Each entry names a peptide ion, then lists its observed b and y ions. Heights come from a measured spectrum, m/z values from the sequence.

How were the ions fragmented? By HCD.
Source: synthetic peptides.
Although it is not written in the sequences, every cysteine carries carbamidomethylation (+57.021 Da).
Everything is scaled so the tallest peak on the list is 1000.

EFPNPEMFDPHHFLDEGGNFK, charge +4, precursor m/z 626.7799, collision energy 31
147.113 = 103 = y1; 277.118 = 104 = b2; 294.181 = 87 = y2; 408.224 = 14 = y3; 465.246 = 50 = y4;
466.558 = 169 = y12+++; 488.214 = 48 = b4; 522.267 = 241 = y5; 582.278 = 190 = y10++; 585.267 = 17 = b5;
650.807 = 147 = y11++; 651.310 = 340 = y6; 672.969 = 197 = y17+++; 699.333 = 1000 = y12++; 710.983 = 16 = y18+++;
714.309 = 19 = b6; 743.334 = 18 = y19+++; 756.847 = 70 = y13++; 766.337 = 282 = y7; 830.381 = 139 = y14++;
879.421 = 113 = y8; 895.901 = 212 = y15++; 960.423 = 99 = y16++; 1008.949 = 266 = y17++; 1026.489 = 169 = y9;
1163.548 = 182 = y10; 1397.660 = 55 = y12

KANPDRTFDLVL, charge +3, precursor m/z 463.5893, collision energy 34
132.102 = 505 = y1; 200.139 = 33 = b2; 231.170 = 31 = y2; 314.182 = 30 = b3; 341.685 = 9 = b6++;
392.209 = 12 = b7++; 465.743 = 21 = b8++; 523.257 = 1000 = b9++; 526.262 = 5 = b5; 538.293 = 6 = y9++;
579.799 = 319 = b10++; 629.333 = 47 = b11++; 682.363 = 12 = b6; 783.411 = 5 = b7; 1045.506 = 87 = b9;
1158.590 = 47 = b10

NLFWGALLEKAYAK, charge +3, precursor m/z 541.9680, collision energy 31
147.113 = 185 = y1; 218.150 = 135 = y2; 228.134 = 437 = b2; 375.203 = 266 = b3; 381.213 = 99 = y3;
411.740 = 42 = y7++; 452.250 = 126 = y4; 468.282 = 68 = y8++; 503.800 = 84 = y9++; 532.311 = 721 = y10++;
561.282 = 13 = b4; 580.345 = 189 = y5; 625.351 = 996 = y11++; 698.885 = 1000 = y12++; 703.877 = 50 = b12++;
709.388 = 264 = y6; 755.427 = 42 = y13++; 822.472 = 352 = y7; 935.556 = 240 = y8; 1006.593 = 97 = y9;
1063.615 = 678 = y10; 1249.694 = 42 = y11